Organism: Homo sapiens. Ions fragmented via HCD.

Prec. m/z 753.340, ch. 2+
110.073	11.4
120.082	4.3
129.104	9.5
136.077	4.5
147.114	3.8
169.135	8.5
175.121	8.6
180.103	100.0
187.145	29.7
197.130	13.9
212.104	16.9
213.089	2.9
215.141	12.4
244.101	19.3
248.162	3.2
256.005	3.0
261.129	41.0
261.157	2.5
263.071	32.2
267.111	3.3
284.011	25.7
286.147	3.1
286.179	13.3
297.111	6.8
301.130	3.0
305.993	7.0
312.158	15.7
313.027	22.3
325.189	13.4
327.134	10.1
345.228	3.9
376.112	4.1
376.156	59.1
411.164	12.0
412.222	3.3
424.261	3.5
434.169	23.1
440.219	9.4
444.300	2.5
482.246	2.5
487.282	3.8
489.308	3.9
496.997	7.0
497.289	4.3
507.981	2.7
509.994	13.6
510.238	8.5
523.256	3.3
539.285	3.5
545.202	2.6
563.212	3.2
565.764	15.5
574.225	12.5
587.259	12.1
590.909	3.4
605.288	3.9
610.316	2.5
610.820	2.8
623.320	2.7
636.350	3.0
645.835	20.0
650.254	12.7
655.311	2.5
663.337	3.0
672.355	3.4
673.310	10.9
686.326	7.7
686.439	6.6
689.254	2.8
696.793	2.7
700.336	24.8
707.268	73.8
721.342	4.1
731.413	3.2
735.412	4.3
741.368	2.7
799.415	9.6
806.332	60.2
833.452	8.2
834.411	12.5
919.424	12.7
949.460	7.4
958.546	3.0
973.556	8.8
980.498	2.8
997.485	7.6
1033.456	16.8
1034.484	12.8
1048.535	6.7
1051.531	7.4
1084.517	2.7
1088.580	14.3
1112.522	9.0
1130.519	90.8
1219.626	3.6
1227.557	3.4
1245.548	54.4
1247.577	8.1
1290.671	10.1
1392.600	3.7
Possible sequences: {"IM(ox)DPNIVGSEHYD": "almost certain, 99%"}
Molecular formula: C64H96N16O24S
Calculated monoisotopic mass: 1504.6504 Da
Share of listed intensity explained: 56%
Protein's organism: Homo sapiens
Measured neutral mass: 1504.665 Da
Residues whose order the peaks leave open: Y12-D13
Fragment annotation: 110.073 -> imm. H, 136.077 -> imm. Y, 197.130 -> b2-CH4SO, 212.104 -> int PN, 213.089 -> int DP, 261.129 -> b2, 263.071 -> int M(ox)D, 267.111 -> int EH, 297.111 -> y2, 301.130 -> int HY, 312.158 -> b3-CH4SO, 325.189 -> int PNI, 327.134 -> int DPN, 376.156 -> b3, 411.164 -> int GSEH, 424.261 -> int PNIV, 434.169 -> y3, 440.219 -> int DPNI, 523.256 -> b5-CH4SO, 545.202 -> y4-H2O, 563.212 -> y4, 565.764 -> y10²⁺, 587.259 -> b5, 605.288 -> b11²⁺, 650.254 -> y5, 689.254 -> y6-H2O, 696.793 -> y12²⁺, 700.336 -> b6, 707.268 -> y6, 721.342 -> prec-CH4SO²⁺, 735.412 -> b7-CH4SO, 799.415 -> b7, 806.332 -> y7, 919.424 -> y8, 1033.456 -> y9, 1112.522 -> y10-H2O, 1130.519 -> y10, 1245.548 -> y11, 1392.600 -> y12